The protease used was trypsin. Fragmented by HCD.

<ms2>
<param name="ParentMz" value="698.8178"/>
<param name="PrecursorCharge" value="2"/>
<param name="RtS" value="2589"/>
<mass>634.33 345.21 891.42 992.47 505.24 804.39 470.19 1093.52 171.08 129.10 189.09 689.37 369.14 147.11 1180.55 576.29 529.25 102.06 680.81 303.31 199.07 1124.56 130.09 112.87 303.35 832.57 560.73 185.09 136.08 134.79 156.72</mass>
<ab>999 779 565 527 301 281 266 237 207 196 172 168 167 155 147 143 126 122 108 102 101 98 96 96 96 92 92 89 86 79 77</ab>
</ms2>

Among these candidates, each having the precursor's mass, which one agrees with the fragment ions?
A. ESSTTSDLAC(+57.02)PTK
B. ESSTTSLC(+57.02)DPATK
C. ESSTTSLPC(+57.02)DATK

Choice A (ESSTTSDLAC(+57.02)PTK). Looking at matched b and y ions, we get 10 for A, 6 for B and 6 for C.

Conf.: 99%
Assigned peaks: [(345.21, "y3"), (891.42, "y8"), (992.47, "y9"), (505.24, "y4"), (804.39, "y7"), (1093.52, "y10"), (129.10, "y1-18"), (189.09, "a2"), (689.37, "y6"), (147.11, "y1"), (1180.55, "y11"), (576.29, "y5"), (102.06, "a1"), (199.07, "b2-18"), (130.09, "y1-17")]